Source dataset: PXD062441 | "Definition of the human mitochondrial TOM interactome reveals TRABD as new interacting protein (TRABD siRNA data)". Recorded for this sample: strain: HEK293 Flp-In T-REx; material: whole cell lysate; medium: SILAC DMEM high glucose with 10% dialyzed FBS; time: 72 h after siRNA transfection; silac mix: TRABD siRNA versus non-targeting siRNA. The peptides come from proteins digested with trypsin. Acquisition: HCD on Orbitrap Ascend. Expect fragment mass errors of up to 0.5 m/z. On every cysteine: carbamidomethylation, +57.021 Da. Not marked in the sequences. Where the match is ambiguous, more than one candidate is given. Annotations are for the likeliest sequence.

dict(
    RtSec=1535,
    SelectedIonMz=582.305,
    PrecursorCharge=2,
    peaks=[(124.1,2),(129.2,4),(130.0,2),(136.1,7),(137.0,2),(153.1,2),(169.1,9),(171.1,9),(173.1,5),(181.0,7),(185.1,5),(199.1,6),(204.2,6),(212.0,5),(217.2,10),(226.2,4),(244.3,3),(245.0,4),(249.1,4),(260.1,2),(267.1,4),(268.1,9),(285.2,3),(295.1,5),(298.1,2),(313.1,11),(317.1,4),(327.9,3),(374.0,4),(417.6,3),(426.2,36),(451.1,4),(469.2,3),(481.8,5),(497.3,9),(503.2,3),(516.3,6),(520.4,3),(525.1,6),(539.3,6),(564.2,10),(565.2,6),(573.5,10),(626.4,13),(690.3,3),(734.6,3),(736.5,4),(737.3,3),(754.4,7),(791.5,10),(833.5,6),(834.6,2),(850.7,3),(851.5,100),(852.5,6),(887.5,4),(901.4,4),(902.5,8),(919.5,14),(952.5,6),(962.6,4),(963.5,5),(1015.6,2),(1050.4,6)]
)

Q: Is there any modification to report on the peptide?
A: Yes. The peptide carries the following: a heavy SILAC label on R11.

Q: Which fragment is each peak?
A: 185.1: y1, 212.0: b3, 285.2: a4, 313.1: b4 or y2, 426.2: y3, 497.3: y4, 573.5: prec-H2O²⁺, 626.4: y5, 736.5: y6-H2O, 754.4: y6, 851.5: y7, 852.5: y7 iso1, 952.5: y8

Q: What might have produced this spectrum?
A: GGPTPQEAIQR[+10.0083]
Match confidence: very strong
Alternative assignments: -

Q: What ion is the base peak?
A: The ion at m/z 851.5 is y7, corresponding to the last 7 residues (PQEAIQR), charge 1+.